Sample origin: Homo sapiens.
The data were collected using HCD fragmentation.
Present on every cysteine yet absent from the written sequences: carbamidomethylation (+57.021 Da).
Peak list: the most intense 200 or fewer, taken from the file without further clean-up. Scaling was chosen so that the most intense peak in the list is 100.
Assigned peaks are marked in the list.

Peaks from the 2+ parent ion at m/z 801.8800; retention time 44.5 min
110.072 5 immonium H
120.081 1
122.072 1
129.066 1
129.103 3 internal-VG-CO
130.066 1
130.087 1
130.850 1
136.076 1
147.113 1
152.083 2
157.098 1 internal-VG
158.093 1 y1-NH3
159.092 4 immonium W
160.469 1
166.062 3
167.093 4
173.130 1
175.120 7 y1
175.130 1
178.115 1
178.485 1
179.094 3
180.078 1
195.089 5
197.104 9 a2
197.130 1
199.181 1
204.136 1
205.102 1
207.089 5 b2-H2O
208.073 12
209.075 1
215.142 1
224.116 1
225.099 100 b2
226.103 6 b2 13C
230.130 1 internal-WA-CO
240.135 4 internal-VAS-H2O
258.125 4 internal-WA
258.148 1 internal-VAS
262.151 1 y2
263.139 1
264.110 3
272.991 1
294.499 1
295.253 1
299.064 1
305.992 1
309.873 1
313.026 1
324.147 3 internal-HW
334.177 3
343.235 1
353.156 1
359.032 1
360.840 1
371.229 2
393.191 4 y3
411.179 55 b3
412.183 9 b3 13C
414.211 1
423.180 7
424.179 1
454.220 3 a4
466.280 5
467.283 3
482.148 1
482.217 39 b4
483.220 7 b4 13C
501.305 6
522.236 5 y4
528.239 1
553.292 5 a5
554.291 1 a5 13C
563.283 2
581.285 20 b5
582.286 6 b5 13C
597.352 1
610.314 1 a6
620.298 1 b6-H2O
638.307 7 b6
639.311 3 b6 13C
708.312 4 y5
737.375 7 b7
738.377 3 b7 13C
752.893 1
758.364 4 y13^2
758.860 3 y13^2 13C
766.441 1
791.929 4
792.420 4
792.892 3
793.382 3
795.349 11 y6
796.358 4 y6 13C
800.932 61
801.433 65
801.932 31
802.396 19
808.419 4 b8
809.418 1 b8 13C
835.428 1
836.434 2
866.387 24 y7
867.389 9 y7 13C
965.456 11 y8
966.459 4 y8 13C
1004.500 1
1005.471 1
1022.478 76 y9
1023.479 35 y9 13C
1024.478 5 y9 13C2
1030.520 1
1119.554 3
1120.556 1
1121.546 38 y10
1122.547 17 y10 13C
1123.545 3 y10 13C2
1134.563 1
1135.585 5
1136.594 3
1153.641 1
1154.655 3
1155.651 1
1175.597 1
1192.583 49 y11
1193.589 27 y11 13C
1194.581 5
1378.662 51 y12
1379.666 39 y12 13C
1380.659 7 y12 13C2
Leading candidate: SHWAVGVASWEMSR 99%
Error: +2.8 ppm; Backbone bonds with an ion: 13 of 13; From protein: E3 ubiquitin-protein ligase RNF135 (RNF135, Q8IUD6); Location: 323-336; Organism: Homo sapiens; Order not fixed by the main ion series: none